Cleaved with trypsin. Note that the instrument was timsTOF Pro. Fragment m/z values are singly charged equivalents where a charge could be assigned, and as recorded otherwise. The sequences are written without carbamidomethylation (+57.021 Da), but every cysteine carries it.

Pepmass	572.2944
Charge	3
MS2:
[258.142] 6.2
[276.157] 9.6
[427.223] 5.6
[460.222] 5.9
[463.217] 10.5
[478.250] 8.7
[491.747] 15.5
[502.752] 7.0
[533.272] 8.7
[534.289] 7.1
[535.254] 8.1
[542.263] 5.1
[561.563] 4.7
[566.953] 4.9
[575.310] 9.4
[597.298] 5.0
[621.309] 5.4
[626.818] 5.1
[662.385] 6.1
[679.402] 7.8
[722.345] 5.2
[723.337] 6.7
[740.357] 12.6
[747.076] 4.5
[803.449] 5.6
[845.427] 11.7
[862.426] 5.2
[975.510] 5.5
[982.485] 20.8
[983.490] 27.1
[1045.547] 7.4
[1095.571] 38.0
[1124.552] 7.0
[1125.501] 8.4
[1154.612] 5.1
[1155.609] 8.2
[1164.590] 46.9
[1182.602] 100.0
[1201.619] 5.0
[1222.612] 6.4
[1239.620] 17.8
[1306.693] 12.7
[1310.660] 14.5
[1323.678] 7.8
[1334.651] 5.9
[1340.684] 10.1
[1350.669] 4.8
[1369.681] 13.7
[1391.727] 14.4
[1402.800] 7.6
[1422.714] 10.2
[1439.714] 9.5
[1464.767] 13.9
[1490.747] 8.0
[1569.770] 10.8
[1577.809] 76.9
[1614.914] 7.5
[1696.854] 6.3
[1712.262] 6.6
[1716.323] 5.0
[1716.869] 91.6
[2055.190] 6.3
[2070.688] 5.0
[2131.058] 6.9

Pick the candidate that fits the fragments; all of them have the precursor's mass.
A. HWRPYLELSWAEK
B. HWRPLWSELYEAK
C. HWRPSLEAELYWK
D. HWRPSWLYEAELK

Choice A, HWRPYLELSWAEK. Matched fragment ions of the b and y series: 13 for A, 2 for B, 2 for C and 2 for D.

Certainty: 0.99
Labelled peaks: 276.157 (y2), 533.272 (y4), 862.426 (y7), 975.510 (y8), 1391.727 (y11), 1577.809 (y12), 740.357 (b5), 427.223 (b6++), 982.485 (b7), 491.747 (b7++), 1095.571 (b8), 1182.602 (b9), 1439.714 (b11), 258.142 (y2-H2O), 463.217 (b3-NH3), 722.345 (b5-H2O), 723.337 (b5-NH3), 1164.590 (b9-H2O), 1350.669 (b10-H2O), 1154.612 (a9)